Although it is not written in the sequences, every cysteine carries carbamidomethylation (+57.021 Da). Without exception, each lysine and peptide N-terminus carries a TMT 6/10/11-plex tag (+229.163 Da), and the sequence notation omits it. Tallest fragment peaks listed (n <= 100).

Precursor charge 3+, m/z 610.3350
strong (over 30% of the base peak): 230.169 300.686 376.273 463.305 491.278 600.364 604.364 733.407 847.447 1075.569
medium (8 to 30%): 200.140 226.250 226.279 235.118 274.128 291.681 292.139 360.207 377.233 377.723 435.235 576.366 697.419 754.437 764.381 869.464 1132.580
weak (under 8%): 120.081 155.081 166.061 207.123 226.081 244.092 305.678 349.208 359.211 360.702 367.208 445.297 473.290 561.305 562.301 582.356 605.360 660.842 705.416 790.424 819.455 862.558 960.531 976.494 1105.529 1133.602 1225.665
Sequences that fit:
#1 FNIENIDGPHSK, very high, 99%
Mods: only the fixed ones
Molecular formula: C76[13C]8H131N19[15N]2O24
Bonds covered: 11 of 11
Measured neutral mass: 1827.983 Da
Order taken from the database: none
What each peak is: imm. F (120.08); GP internal (155.08); PH-CO internal (207.12); EN-H2O internal (226.08); intact tag (230.17); PH internal (235.12); EN internal (244.09); y3-H2O++ (291.68); GPH internal (292.14); y3++ (300.69); y4++ (349.21); y1 (376.27); b1 (377.23); y5++ (377.72); y6++ (435.24); y2-H2O (445.30); y2 (463.31); b2 (491.28); a3 (576.37); y3-H2O (582.36); y3 (600.36); b3 (604.36); y4 (697.42); b4 (733.41); y5 (754.44); a5 (819.46); b5 (847.45); y6 (869.46); b6 (960.53); b7 (1075.57); b8 (1132.58)

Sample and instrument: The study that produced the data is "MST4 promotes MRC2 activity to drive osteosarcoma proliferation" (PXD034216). Sample species: Homo sapiens. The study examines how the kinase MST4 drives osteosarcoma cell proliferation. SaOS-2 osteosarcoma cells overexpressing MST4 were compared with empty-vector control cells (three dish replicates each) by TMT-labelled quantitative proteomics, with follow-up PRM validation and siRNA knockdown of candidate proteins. Sample conditions: strain: SaOS-2; material: osteosarcoma cells; tmt mix: MST4 overexpression and empty vector control, three replicates each. Protein digestion was performed with trypsin. How were the spectra acquired? On Orbitrap Fusion, using HCD.